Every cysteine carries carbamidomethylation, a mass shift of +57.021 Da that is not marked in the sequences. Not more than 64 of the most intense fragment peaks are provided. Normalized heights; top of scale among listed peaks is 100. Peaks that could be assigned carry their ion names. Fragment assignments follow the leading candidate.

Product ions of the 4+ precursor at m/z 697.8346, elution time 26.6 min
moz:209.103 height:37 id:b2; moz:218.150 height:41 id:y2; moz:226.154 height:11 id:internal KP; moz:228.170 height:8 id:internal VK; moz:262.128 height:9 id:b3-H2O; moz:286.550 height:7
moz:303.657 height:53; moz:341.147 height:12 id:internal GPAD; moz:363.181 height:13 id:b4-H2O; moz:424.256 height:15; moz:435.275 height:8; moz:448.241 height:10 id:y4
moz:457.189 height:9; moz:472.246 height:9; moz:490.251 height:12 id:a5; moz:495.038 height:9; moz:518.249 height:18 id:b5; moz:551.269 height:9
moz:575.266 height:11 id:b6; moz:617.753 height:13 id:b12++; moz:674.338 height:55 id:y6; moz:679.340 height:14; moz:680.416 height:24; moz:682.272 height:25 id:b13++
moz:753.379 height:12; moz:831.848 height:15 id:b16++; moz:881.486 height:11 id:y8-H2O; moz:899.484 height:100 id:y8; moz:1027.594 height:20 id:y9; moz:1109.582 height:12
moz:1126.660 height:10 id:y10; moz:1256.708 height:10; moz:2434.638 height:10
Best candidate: HAATHGPADCSEEVAEVKPKPETEAK - 0.90
Mods: only the fixed ones
Molecular formula: C117H186N34O43S
Share of listed intensity explained: 68%
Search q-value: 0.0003

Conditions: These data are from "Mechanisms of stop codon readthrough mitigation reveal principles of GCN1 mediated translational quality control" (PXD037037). The study covers Caenorhabditis elegans and Homo sapiens. Peptides were generated by digestion with trypsin. MS2 spectra: HCD, acquired on Q Exactive HF.